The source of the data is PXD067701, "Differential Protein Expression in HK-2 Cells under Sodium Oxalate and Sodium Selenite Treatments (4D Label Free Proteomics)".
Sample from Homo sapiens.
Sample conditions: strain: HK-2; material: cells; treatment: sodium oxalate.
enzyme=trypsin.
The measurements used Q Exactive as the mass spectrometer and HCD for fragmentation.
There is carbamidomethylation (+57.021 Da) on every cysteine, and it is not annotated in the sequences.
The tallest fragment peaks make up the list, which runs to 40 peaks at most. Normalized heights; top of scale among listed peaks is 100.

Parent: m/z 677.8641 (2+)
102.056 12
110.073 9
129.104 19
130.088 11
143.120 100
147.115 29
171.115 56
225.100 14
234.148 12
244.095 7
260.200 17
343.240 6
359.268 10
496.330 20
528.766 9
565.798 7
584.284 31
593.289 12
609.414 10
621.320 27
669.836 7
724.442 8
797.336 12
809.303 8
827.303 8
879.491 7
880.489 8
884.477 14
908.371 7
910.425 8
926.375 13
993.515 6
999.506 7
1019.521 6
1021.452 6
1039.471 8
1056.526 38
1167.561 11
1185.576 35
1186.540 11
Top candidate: LPEDWDKQPVK
Match confidence: unlikely, 35%
Next best: something else [likely, 65%]
Neutral mass: 1353.714 Da
Annotation:
imm(E): 102.056
y1-H2O: 129.104
y1-NH3: 130.088
y1: 147.115
y3: 343.240
y10++: 621.320